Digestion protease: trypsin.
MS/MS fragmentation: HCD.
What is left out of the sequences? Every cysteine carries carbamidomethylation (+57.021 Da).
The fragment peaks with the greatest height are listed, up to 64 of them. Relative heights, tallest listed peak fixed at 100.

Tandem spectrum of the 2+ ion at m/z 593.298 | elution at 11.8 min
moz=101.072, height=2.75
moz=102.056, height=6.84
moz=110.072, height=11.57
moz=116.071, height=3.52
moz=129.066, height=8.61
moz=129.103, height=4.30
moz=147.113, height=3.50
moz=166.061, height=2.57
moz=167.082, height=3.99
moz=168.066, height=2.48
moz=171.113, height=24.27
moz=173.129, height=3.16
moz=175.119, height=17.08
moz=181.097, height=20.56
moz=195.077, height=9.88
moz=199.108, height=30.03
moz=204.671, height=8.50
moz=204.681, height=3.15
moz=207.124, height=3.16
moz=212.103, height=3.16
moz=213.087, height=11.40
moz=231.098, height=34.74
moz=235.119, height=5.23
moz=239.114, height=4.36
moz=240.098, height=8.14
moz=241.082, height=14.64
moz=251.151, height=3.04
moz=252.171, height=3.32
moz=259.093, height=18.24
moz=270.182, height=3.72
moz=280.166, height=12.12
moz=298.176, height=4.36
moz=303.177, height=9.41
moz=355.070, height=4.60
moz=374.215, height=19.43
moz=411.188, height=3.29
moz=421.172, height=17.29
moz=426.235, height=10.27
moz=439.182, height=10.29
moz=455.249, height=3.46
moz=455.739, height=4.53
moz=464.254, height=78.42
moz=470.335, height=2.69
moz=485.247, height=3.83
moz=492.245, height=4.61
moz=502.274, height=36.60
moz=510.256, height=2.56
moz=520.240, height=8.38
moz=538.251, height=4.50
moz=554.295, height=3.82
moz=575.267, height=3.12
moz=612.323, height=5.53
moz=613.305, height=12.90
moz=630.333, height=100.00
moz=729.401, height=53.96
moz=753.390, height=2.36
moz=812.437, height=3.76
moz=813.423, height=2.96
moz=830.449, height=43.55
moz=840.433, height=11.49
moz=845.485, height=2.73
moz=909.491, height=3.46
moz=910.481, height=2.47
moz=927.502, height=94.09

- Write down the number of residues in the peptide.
  The peptide has 10 residues.

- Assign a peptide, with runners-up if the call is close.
  EEPTVQQAQR - 0.99

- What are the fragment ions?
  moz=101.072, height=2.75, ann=imm. Q
moz=102.056, height=6.84, ann=a1
moz=110.072, height=11.57, ann=unassigned
moz=116.071, height=3.52, ann=unassigned
moz=129.066, height=8.61, ann=unassigned
moz=129.103, height=4.30, ann=unassigned
moz=147.113, height=3.50, ann=unassigned
moz=166.061, height=2.57, ann=unassigned
moz=167.082, height=3.99, ann=unassigned
moz=168.066, height=2.48, ann=unassigned
moz=171.113, height=24.27, ann=internal PT-28
moz=173.129, height=3.16, ann=unassigned
moz=175.119, height=17.08, ann=y1
moz=181.097, height=20.56, ann=internal PT-18
moz=195.077, height=9.88, ann=unassigned
moz=199.108, height=30.03, ann=internal PT
moz=204.671, height=8.50, ann=unassigned
moz=204.681, height=3.15, ann=unassigned
moz=207.124, height=3.16, ann=unassigned
moz=212.103, height=3.16, ann=unassigned
moz=213.087, height=11.40, ann=unassigned
moz=231.098, height=34.74, ann=a2
moz=235.119, height=5.23, ann=unassigned
moz=239.114, height=4.36, ann=unassigned
moz=240.098, height=8.14, ann=unassigned
moz=241.082, height=14.64, ann=b2-18
moz=251.151, height=3.04, ann=unassigned
moz=252.171, height=3.32, ann=unassigned
moz=259.093, height=18.24, ann=b2
moz=270.182, height=3.72, ann=unassigned
moz=280.166, height=12.12, ann=internal PTV-18
moz=298.176, height=4.36, ann=internal PTV
moz=303.177, height=9.41, ann=y2
moz=355.070, height=4.60, ann=unassigned
moz=374.215, height=19.43, ann=y3
moz=411.188, height=3.29, ann=unassigned
moz=421.172, height=17.29, ann=unassigned
moz=426.235, height=10.27, ann=internal PTVQ
moz=439.182, height=10.29, ann=b4-18
moz=455.249, height=3.46, ann=y8-18^2+
moz=455.739, height=4.53, ann=y8-17^2+
moz=464.254, height=78.42, ann=y8^2+
moz=470.335, height=2.69, ann=unassigned
moz=485.247, height=3.83, ann=y4-17
moz=492.245, height=4.61, ann=unassigned
moz=502.274, height=36.60, ann=y4
moz=510.256, height=2.56, ann=unassigned
moz=520.240, height=8.38, ann=unassigned
moz=538.251, height=4.50, ann=b5-18
moz=554.295, height=3.82, ann=internal PTVQQ
moz=575.267, height=3.12, ann=unassigned
moz=612.323, height=5.53, ann=unassigned
moz=613.305, height=12.90, ann=y5-17
moz=630.333, height=100.00, ann=y5
moz=729.401, height=53.96, ann=y6
moz=753.390, height=2.36, ann=unassigned
moz=812.437, height=3.76, ann=y7-18
moz=813.423, height=2.96, ann=y7-17
moz=830.449, height=43.55, ann=y7
moz=840.433, height=11.49, ann=unassigned
moz=845.485, height=2.73, ann=unassigned
moz=909.491, height=3.46, ann=y8-18
moz=910.481, height=2.47, ann=y8-17
moz=927.502, height=94.09, ann=y8

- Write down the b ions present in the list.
  b2.

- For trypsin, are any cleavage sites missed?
  None.

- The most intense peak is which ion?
  Identity of m/z 630.333: y5 - the last 5 residues (QQAQR), charge 1+.